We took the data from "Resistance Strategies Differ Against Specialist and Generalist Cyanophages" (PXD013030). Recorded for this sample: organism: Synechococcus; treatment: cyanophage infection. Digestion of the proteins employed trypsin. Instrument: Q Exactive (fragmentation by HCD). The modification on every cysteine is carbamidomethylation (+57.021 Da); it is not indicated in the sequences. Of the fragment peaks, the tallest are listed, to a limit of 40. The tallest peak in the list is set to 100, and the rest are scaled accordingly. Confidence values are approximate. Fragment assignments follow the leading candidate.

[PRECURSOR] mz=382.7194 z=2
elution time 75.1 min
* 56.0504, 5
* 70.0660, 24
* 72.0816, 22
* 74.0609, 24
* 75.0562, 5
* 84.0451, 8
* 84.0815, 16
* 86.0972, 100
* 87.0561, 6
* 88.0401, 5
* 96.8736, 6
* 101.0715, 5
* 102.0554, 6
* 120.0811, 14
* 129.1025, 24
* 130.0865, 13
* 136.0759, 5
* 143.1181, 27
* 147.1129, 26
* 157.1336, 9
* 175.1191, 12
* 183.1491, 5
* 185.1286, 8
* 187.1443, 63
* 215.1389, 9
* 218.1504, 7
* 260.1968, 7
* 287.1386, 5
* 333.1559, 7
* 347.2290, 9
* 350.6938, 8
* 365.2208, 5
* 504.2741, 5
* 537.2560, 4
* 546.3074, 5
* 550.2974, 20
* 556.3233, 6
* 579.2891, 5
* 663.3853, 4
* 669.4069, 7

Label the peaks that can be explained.
74.0609 a1 | 84.0815 immonium K-NH3 | 86.0972 immonium L/I | 87.0561 immonium N | 120.0811 immonium F | 129.1025 y1-H2O | 130.0865 y1-NH3 | 147.1129 y1 | 187.1443 a2 | 215.1389 b2 | 218.1504 y2 | 333.1559 internal NAF | 365.2208 y3 | 550.2974 y5 | 663.3853 y6

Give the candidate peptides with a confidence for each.
#1 TLNAFAK (0.99)

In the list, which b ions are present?
b2.